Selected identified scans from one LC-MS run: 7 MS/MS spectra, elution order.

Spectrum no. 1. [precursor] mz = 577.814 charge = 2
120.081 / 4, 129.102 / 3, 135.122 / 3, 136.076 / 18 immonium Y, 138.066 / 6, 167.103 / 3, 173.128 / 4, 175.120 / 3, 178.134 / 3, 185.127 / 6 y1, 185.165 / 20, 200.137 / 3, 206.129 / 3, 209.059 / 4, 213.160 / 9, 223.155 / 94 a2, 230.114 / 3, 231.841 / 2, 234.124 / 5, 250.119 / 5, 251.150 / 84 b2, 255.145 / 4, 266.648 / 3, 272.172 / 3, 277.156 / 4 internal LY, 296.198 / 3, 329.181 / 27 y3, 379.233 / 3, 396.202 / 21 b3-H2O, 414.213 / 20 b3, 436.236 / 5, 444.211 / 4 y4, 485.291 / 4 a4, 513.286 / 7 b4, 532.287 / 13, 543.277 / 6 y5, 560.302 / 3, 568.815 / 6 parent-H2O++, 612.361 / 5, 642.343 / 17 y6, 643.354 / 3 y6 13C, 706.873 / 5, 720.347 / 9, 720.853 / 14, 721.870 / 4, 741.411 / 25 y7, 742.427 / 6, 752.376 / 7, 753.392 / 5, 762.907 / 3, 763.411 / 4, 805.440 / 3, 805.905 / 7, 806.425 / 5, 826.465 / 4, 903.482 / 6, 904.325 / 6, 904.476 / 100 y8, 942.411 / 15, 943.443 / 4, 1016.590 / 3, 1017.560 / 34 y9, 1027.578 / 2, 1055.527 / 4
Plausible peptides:
1. HLYVVVDGSR[+10.0083] - 0.99
Mods: a heavy SILAC label on R10
Chemical formula: C45[13C]6H81N11[15N]4O15
Observed mass: 1153.613 Da
Stretches of unproven order: G8-S9

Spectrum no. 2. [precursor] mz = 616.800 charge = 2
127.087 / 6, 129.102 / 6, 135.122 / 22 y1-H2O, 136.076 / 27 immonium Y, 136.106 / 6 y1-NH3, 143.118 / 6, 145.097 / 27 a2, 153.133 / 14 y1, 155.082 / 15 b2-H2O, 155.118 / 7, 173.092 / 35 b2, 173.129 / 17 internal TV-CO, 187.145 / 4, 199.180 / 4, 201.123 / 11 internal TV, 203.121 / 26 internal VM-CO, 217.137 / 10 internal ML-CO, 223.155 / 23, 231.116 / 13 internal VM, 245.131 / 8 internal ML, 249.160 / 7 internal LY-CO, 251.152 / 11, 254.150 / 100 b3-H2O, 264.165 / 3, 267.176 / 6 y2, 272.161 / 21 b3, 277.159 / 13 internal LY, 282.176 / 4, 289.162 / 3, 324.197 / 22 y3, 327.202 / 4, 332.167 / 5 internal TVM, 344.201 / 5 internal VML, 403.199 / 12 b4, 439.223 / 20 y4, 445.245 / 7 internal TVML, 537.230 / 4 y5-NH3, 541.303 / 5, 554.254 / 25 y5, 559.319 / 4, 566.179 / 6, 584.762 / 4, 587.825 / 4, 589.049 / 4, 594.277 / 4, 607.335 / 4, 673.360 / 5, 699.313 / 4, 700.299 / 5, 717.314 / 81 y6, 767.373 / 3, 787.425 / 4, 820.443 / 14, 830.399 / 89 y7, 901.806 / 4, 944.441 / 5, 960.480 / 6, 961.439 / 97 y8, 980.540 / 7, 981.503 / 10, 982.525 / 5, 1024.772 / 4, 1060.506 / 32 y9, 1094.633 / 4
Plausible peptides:
1. ATVMLYDDGNK[+6.0201] - 0.99
Mods: a heavy SILAC label on K11
Chemical formula: C46[13C]6H83N13O19S
Observed mass: 1231.585 Da
Stretches of unproven order: A1-T2

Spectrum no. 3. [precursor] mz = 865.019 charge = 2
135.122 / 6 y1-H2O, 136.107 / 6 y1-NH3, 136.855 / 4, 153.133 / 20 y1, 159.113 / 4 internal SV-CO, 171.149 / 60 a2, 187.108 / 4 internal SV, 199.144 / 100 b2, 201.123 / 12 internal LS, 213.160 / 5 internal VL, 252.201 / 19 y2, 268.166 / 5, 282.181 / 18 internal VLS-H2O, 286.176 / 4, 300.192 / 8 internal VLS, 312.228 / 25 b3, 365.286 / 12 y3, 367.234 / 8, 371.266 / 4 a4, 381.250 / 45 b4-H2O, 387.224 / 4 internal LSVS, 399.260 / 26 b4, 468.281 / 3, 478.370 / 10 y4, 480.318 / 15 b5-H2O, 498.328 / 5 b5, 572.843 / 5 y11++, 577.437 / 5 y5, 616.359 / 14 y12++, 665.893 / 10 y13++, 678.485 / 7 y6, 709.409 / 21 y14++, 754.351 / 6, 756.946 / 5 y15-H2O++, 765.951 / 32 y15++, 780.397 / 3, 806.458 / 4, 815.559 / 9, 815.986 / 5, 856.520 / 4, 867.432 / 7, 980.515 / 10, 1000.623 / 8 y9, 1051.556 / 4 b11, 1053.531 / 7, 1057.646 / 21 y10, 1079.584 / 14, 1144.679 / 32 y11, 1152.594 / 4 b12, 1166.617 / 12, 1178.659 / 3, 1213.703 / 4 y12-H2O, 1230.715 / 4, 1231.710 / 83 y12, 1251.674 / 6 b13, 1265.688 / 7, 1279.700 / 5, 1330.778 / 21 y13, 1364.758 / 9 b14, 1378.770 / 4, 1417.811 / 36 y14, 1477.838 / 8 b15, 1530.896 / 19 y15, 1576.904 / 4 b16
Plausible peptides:
1. VVLSVSSGGQHTVLLVK[+6.0201] - 0.99
Mods: a heavy SILAC label on K17
Chemical formula: C71[13C]6H135N21O23
Observed mass: 1728.023 Da
Stretches of unproven order: G9-H11

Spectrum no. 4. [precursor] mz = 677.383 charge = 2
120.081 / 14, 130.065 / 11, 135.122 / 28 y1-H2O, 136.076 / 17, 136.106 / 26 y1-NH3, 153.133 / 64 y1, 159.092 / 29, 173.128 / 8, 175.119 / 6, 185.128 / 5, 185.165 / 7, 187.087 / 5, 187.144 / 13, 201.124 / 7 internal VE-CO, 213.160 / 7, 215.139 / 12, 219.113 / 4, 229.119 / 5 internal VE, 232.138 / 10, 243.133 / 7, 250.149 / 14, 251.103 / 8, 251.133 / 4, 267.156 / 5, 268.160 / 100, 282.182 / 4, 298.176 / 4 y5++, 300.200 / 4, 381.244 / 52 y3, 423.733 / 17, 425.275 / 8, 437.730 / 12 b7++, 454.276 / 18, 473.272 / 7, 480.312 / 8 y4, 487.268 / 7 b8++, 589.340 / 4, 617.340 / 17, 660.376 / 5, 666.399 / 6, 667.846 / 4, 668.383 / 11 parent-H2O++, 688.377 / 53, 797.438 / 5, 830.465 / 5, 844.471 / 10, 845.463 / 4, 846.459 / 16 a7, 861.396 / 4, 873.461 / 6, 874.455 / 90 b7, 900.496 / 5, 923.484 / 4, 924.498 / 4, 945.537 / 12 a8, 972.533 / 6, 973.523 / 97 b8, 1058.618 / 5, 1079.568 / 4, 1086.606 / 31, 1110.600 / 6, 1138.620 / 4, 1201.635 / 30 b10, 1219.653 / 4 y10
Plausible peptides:
1. K[+6.0201]VM[+15.9949]HLQDVEVK[+6.0201] - 0.95
Mods: a heavy SILAC label on K1, oxidation on M3 and a heavy SILAC label on K11
Chemical formula: C46[13C]12H100N16O18S
Observed mass: 1352.751 Da
Stretches of unproven order: V2-Q6, E9-V10

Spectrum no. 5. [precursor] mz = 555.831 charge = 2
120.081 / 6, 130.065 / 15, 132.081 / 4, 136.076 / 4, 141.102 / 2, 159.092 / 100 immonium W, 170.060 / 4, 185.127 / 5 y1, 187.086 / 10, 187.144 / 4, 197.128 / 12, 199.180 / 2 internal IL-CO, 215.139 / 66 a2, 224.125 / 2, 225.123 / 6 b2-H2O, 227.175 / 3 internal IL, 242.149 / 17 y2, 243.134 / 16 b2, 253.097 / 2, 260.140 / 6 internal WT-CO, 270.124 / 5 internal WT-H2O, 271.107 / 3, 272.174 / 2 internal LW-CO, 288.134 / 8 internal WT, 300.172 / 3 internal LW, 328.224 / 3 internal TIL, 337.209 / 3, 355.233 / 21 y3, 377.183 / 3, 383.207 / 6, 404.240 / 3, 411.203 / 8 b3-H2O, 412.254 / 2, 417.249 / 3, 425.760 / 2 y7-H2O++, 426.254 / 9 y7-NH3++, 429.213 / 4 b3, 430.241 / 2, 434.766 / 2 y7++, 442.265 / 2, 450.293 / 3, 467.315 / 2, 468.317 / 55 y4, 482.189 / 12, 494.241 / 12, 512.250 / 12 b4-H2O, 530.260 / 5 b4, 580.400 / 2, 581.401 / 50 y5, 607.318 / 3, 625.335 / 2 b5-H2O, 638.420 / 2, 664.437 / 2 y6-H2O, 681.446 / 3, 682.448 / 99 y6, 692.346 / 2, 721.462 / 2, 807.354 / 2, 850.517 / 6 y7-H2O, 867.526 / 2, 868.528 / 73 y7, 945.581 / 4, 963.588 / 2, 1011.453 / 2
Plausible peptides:
1. ELWTILLGR[+10.0083] - 0.99
Mods: a heavy SILAC label on R9
Chemical formula: C46[13C]6H85N9[15N]4O13
Observed mass: 1109.647 Da
Stretches of unproven order: E1-L2

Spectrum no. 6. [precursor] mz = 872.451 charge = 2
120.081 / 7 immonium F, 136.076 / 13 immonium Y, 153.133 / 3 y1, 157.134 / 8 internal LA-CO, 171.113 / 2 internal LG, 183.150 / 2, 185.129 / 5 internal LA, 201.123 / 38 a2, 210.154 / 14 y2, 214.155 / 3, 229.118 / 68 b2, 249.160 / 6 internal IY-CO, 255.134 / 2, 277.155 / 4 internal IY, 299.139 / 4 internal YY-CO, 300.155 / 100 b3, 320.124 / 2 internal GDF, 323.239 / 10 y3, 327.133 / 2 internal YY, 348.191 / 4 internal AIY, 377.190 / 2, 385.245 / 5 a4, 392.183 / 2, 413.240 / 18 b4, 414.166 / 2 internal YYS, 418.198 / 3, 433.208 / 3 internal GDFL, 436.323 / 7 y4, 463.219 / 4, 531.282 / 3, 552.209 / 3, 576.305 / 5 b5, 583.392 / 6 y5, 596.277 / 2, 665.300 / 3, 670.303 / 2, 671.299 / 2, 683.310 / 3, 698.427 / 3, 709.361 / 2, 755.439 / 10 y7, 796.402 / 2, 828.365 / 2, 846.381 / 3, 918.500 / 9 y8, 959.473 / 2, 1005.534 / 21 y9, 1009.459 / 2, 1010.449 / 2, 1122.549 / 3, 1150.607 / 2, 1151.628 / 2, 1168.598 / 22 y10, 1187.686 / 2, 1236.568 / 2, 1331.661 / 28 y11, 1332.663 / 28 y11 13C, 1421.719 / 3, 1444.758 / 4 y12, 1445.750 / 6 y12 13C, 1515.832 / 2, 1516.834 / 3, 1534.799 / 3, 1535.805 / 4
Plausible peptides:
1. DLAIYYSYGDFLLGK[+6.0201] - 0.99
Mods: a heavy SILAC label on K15
Chemical formula: C78[13C]6H120N16O24
Observed mass: 1742.887 Da
Stretches of unproven order: D1-L2, G9-D10

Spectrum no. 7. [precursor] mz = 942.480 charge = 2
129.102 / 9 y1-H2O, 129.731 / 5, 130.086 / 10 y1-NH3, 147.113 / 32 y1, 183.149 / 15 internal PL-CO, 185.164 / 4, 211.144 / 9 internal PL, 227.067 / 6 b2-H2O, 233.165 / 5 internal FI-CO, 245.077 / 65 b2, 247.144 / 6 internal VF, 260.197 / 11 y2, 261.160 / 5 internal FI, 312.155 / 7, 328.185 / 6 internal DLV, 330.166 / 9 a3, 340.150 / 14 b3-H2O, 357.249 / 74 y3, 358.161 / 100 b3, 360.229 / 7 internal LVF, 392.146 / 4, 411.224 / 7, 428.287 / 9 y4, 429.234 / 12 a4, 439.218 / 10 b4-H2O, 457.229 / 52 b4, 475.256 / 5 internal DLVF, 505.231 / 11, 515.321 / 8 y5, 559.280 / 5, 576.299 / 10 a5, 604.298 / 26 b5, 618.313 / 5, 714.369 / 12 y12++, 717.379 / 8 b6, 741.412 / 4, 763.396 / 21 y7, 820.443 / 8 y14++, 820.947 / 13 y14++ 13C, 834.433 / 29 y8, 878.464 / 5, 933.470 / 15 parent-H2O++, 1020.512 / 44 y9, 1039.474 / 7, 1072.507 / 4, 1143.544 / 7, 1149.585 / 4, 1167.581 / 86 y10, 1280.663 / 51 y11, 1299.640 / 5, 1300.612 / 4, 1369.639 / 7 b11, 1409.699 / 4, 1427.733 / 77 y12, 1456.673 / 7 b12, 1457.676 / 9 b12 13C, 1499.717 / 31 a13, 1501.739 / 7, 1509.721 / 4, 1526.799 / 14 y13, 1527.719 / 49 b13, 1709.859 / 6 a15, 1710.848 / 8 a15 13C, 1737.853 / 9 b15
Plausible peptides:
1. EDLVFIFWAPESAPLK with a sodium ion in place of a proton (+21.982 Da); the site is not settled - 0.90
Observed mass: 1882.945 Da

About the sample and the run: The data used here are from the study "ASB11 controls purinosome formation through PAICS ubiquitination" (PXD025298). The material is from Homo sapiens. The study asks how the E3 ligase adaptor ASB11 controls purinosome formation through ubiquitination of the purine synthesis enzyme PAICS. Cells overexpressing ASB11 (heavy SILAC) or an empty vector (light SILAC) were treated with MG132 and mixed, and ubiquitinated peptides were enriched to map ASB11 substrates. Recorded for this sample: material: kidney cells; treatment: proteasome inhibitor MG132; dose: 1 mM; time: 16 hours; medium: SILAC DMEM with 10% dialyzed fetal bovine serum; extract: K-ε-GG ubiquitin remnant peptide enrichment; method: SILAC (heavy Arg10/Lys6 vs light), Orbitrap Elite; silac mix: ASB11 overexpression (heavy) vs empty vector (light). Cleaved with trypsin. Spectra were acquired by HCD fragmentation.